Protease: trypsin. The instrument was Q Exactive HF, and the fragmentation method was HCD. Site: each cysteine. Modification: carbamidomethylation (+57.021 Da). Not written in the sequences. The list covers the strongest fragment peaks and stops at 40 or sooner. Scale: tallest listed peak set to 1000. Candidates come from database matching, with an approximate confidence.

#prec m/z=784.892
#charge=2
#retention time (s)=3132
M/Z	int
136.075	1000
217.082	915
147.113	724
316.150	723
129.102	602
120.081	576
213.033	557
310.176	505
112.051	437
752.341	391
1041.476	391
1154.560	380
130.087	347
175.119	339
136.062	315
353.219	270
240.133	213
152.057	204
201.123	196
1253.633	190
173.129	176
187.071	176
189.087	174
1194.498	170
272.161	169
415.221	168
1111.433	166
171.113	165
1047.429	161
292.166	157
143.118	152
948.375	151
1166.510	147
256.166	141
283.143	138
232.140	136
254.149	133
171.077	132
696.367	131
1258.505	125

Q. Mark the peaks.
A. y1 +K 147.113, y5 696.367, y8 +TED 1041.476, y9 +I 1154.560, y10 +V 1253.633, b2 +SE 217.082, b3 +V 316.150, b4 +V 415.221, y1-18 129.102, y1-17 130.087, a2 189.087, internal-YK 292.166, Y immonium 136.075

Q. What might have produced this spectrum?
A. SEVVITEDEEYKK - 0.95